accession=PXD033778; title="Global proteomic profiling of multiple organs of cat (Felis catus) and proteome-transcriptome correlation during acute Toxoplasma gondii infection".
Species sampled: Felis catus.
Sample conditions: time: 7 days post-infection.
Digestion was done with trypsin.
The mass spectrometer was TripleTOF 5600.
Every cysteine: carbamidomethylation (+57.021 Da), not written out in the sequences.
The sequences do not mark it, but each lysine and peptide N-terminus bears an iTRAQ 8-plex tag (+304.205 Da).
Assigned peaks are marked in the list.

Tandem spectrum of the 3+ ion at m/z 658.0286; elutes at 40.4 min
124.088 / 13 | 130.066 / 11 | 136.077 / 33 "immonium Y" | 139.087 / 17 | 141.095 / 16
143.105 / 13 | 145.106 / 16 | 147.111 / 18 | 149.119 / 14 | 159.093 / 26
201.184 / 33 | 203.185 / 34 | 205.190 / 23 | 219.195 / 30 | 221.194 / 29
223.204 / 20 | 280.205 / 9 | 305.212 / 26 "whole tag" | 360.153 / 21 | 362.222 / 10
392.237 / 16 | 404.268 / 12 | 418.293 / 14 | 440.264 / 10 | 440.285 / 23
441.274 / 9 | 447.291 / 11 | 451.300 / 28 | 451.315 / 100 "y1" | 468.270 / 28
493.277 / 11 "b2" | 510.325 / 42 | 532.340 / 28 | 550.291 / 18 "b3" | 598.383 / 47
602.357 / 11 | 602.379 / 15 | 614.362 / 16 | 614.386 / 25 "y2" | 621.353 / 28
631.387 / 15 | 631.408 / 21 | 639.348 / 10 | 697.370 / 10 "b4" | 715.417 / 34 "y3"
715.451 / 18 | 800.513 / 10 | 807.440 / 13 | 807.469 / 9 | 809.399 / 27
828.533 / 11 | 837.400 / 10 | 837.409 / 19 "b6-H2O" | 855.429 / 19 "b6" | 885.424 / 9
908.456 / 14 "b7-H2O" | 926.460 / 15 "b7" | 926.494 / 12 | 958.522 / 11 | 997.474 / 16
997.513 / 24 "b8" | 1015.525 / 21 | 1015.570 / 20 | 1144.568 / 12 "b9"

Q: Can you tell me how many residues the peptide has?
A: 13 residues long.

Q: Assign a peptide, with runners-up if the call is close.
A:
* GMGFGTAAFITYK - secure, 99%

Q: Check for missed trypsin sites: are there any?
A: Missed sites: 0.